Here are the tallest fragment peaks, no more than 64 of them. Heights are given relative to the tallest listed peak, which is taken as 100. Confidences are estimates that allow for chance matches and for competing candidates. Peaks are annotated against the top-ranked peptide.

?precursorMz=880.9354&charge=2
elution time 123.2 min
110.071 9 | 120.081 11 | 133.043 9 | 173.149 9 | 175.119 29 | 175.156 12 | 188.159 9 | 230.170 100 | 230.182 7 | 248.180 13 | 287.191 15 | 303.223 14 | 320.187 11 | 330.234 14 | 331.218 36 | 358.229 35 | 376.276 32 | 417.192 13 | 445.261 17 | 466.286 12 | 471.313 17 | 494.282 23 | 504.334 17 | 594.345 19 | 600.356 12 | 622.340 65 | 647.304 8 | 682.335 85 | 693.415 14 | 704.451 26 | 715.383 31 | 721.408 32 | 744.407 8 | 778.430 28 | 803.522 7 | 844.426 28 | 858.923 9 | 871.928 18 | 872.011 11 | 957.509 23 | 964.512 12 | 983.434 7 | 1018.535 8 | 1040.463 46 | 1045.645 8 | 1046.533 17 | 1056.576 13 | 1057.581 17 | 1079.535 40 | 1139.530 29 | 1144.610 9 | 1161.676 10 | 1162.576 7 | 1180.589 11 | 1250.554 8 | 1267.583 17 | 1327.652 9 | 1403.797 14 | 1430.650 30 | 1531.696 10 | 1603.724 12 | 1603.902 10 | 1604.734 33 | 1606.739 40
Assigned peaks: 120.08: imm F | 133.04: imm C(cam) | 175.12: y1 | 230.17: cleaved tag | 303.22: a1 | 331.22: b1 | 417.19: y3-NH3 | 466.29: a2 | 494.28: b2 | 594.35: a3 | 622.34: b3 | 682.34: y5 | 693.42: a4 | 721.41: b4 | 778.43: b5 | 871.93: p-H2O++ | 964.51: b6 | 983.43: y7 | 1040.46: y8 | 1079.54: b7 | 1139.53: y9 | 1162.58: b8-H2O | 1180.59: b8 | 1250.55: y10-NH3 | 1267.58: y10 | 1327.65: b9 | 1430.65: y11
Candidate peptides:
  [+229.1629]-TYQVGWDTFC[+57.0215]VR (confident, 99%)
Molecular formula: C77[13C]4H118N19[15N]O22S | Calculated mass: 1759.8555 Da | Precursor mass error: +0.4 ppm | From protein: Collagen type XII alpha 1 chain (COL12A1, A0ABI7XGY5) | Position in protein: 2211-2222 | Observed mass: 1759.856 Da | Order not fixed by the main ion series: C10-V11

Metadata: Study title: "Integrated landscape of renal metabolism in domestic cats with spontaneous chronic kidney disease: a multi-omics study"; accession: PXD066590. Material from Felis catus was analysed. Recorded for this sample: material: kidney medulla. The proteins were cleaved with trypsin. Note that the instrument was Orbitrap Fusion Lumos.